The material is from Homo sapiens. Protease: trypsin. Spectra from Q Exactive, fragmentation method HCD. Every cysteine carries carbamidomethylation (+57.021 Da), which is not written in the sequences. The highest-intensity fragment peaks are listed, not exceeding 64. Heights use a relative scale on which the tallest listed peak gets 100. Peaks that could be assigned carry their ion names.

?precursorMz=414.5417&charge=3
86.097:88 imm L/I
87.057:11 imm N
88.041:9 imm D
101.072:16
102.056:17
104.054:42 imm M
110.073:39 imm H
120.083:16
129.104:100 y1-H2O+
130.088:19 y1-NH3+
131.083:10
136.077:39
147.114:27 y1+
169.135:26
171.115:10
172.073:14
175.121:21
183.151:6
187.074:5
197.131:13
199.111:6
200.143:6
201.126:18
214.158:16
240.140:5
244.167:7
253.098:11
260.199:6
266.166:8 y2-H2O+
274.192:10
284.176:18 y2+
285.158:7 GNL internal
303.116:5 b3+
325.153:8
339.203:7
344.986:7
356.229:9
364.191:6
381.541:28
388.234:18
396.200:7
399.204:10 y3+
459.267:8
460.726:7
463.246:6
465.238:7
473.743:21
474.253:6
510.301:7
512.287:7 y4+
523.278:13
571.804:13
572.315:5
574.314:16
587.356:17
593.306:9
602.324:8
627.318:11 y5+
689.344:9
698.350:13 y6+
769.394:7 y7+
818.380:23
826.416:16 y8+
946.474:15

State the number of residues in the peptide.
It contains 12 residues.

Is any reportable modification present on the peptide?
Nope.

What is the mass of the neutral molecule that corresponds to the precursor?
A neutral mass of 1240.603 Da follows from (m/z − 1.00728) × 3.

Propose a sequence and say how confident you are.
MGNLGAADIDHK
How sure: near certain
Not ruled out: none in contention

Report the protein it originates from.
Splicing factor 3B subunit 1 (SF3B1, O75533), residues 876 to 887.

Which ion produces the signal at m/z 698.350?
Peak at m/z 698.350, assigned y6+: the last 6 residues (ADIDHK), charge 1+.